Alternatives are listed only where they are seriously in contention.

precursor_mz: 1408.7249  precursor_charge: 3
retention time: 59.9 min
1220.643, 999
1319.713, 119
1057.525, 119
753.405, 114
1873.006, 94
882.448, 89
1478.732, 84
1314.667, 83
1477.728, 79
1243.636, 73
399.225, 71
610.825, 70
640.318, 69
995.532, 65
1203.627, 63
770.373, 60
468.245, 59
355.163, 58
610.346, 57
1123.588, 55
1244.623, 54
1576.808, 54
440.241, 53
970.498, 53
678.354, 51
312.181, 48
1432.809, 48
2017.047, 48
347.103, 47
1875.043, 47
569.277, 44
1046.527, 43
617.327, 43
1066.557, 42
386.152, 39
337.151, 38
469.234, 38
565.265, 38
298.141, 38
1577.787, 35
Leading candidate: EVSPSTLFAVASILEGC[Carbamidomethyl]AFLN[Deamidated]GSPQNTLVPGALELAEQHR (60%); alternatively EVSPSTLFAVASILEGC[Carbamidomethyl]AFLNGSPQNTLVPGALELAEQHR isolated at M+1 (5%)
Matched peaks under the best match: 298.141 (b(3)-H2O) | 312.181 (y(2)) | 347.103 (EGC[Carbamidomethyl] internal) | 399.225 (PSTL internal) | 440.241 (y(3)) | 468.245 (PGALE internal) | 569.277 (y(4)) | 610.825 (y(11)(2+)) | 640.318 (y(5)) | 753.405 (y(6)) | 882.448 (y(7)) | 995.532 (y(8)) | 1057.525 (y(20)-H2O(2+)) | 1066.557 (y(9)) | 1123.588 (y(10)) | 1203.627 (y(11)-NH3) | 1220.643 (y(11)) | 1319.713 (y(12)) | 1432.809 (y(13)) | 1873.006 (y(17)) | 2017.047 (y(19))

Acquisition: Species in the dataset: Rattus norvegicus and Cavia porcellus. Sample conditions: run type: fraction series; material: cochlea (whole tissue); health: healthy; extract: SDS-PAGE in-gel trypsin digest; fraction: gel slice 4. The sample was digested using trypsin. Spectra from Q Exactive, fragmentation method HCD.